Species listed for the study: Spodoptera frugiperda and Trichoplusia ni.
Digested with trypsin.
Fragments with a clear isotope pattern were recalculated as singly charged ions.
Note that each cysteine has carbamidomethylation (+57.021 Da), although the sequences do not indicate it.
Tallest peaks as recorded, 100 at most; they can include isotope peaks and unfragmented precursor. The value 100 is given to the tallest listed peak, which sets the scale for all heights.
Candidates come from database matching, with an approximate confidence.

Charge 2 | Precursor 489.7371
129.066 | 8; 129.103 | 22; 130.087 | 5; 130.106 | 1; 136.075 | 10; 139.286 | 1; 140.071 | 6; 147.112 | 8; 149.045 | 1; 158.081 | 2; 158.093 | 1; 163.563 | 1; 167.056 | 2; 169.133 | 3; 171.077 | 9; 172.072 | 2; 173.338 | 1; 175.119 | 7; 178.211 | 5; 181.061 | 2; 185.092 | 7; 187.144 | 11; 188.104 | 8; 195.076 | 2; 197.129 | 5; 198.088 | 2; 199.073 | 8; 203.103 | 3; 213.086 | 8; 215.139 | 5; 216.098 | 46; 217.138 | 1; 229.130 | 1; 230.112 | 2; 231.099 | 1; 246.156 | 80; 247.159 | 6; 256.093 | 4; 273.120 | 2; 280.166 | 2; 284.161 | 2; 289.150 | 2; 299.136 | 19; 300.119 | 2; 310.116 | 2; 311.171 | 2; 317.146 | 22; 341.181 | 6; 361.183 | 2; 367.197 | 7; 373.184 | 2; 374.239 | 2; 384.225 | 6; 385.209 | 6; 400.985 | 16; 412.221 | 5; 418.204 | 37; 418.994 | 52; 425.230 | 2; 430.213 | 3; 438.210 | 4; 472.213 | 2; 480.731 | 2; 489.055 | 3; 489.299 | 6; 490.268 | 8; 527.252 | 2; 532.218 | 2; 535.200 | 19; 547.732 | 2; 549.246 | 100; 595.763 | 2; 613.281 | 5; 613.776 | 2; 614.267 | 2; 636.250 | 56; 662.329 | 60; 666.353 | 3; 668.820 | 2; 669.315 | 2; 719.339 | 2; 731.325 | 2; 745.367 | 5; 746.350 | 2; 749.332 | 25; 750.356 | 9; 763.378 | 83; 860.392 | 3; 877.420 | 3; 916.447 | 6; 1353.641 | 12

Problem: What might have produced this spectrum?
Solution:
#1 TNTLMGDAR, 99%

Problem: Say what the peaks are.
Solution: 158.09 (y1-NH3), 175.12 (y1), 187.14 (internal-TL-CO), 188.10 (a2), 197.13 (internal-TL-H2O), 198.09 (b2-H2O), 199.07 (b2-NH3), 215.14 (internal-TL), 216.10 (b2), 229.13 (y2-NH3), 246.16 (y2), 247.16 (y2 isotope), 289.15 (a3), 299.14 (b3-H2O), 300.12 (b3-NH3), 317.15 (b3), 361.18 (y3), 373.18 (y7-H2O++), 412.22 (b4-H2O), 418.20 (y4), 430.21 (y8-H2O++), 480.73 (p-H2O++), 532.22 (y5-NH3), 549.25 (y5), 662.33 (y6), 745.37 (y7-H2O), 746.35 (y7-NH3), 763.38 (y7), 860.39 (y8-NH3), 877.42 (y8)

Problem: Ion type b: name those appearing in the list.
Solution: b2 and b3.

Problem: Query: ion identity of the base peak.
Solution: Identity of m/z 549.246: y5 - the last 5 residues (MGDAR), charge 1+.

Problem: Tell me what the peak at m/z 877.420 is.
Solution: At m/z 877.420 the ion is y8, which denotes the last 8 residues (NTLMGDAR), charge 1+.

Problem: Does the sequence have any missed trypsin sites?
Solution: None.